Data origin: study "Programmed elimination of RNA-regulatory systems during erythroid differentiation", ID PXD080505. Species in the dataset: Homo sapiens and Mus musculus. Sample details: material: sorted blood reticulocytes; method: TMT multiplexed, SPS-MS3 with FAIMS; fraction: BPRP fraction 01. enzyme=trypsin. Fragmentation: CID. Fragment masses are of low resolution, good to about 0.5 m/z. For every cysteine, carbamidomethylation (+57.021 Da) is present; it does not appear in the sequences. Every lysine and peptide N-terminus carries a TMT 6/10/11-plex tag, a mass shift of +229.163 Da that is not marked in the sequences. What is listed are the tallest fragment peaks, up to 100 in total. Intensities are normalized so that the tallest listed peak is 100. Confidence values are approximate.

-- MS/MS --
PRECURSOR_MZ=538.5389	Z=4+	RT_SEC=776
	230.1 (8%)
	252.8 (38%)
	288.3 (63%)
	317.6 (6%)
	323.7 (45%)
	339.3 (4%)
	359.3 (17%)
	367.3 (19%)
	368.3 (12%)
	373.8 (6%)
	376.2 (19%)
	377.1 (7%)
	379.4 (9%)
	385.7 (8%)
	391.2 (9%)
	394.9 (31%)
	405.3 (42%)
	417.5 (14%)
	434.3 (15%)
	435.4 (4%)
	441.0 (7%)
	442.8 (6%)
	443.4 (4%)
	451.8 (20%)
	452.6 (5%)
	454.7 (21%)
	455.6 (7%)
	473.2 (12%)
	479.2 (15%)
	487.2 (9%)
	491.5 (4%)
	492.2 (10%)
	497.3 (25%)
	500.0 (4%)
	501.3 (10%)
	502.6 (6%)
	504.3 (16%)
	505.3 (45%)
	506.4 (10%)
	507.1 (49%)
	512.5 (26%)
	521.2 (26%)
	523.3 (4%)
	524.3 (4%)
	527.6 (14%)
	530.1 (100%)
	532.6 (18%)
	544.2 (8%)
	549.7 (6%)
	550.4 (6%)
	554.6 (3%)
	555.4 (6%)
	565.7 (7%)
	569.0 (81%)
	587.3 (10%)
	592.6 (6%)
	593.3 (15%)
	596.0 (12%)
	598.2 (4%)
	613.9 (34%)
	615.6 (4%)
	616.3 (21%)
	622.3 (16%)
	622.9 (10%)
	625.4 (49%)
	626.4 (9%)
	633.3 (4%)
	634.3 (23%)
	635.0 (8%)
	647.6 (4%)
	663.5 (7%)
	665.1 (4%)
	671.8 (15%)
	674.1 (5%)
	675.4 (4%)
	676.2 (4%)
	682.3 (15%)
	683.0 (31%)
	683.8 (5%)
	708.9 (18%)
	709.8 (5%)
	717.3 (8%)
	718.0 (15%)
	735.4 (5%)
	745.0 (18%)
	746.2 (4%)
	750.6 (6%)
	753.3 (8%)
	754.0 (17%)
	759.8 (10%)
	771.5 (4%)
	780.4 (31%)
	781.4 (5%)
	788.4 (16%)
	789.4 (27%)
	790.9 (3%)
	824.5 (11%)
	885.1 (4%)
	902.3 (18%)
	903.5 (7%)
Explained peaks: none
Interpretation: no confident match